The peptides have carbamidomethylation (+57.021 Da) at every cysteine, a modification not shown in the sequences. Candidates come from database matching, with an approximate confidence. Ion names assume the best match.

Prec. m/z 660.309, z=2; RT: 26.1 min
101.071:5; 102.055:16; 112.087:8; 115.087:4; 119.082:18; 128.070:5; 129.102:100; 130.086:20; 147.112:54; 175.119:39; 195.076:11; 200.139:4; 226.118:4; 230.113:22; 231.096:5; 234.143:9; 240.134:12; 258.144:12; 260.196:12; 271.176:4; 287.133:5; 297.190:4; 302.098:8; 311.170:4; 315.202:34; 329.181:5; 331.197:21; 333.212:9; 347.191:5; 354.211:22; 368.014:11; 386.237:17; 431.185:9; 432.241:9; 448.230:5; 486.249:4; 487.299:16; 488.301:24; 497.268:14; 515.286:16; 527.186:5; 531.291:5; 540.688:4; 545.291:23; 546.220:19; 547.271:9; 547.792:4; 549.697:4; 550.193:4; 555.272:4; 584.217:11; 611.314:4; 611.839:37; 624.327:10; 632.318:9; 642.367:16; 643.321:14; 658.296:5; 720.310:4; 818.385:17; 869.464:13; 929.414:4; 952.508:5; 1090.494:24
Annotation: 147.112 is y(1) | 333.212 is y(3) | 545.291 is y(5) | 632.318 is y(6) | 818.385 is y(8) | 1090.494 is y(11) | 230.113 is b(2) | 287.133 is b(3) | 129.102 is y(1)-18 | 130.086 is y(1)-17 | 315.202 is y(3)-18 | 929.414 is y(9)-17 | 101.071 is immonium Q | 102.055 is immonium E
What it could be:
1) TQGSQGESPN[+0.9840]SVK - 0.98
Modified residues: deamidation on N10
Formula: C52H86N16O24
Calculated mass: 1318.6001 Da
Share of listed intensity explained: 40%
Cleavages seen: 7 of 12
Neutral mass: 1318.603 Da
Stretches of unproven order: T1-Q2, S4-Q5, G6-E7, P9-N10, S11-V12

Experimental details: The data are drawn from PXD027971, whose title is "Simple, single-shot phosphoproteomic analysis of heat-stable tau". Species listed for the study: Macaca mulatta and Rattus norvegicus. Recorded for this sample: material: dorsolateral prefrontal cortex; time: 28.6 years of age; age group: aged; extract: heat-stable fraction, total lysate (unenriched). Proteins were digested with trypsin. Acquisition instrument: Q Exactive.